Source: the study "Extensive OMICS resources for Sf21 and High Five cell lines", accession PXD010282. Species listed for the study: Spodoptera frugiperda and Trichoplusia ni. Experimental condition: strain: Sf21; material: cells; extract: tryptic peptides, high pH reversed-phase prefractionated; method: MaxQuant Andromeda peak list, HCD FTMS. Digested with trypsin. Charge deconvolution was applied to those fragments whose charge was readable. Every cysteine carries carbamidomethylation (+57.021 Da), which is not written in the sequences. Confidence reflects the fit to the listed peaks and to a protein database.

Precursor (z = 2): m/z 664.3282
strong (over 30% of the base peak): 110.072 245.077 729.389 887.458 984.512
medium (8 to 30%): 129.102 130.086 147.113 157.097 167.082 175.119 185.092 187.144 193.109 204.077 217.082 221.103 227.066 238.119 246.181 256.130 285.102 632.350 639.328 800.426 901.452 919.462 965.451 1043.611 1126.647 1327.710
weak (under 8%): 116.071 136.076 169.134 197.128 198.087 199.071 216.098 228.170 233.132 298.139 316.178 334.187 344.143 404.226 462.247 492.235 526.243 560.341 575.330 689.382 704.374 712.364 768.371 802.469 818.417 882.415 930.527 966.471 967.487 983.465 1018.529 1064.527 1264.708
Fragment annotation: 157.10 internal-PS-CO; 167.08 internal-PS-H2O; 169.13 internal-VP-CO; 175.12 y1; 185.09 internal-PS; 197.13 internal-VP; 217.08 a2; 227.07 b2-H2O; 238.12 internal-PSA-H2O; 245.08 b2; 256.13 internal-PSA; 344.14 b3; 404.23 y3; 712.36 y6-NH3; 729.39 y6; 800.43 y7; 887.46 y8; 967.49 y9-NH3; 984.51 y9
Best candidate: EDVPSAPVEQTR
Match probability: 99%
Alternatives: none found
Mods: none
Formula: C55H90N16O22
Mass error: +0.2 ppm
Explained intensity: 52%
Bonds covered: 7 of 11
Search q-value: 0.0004
Protein's organism: Spodoptera frugiperda
Order not shown by the fragments: E1-D2, P7-E9, Q10-T11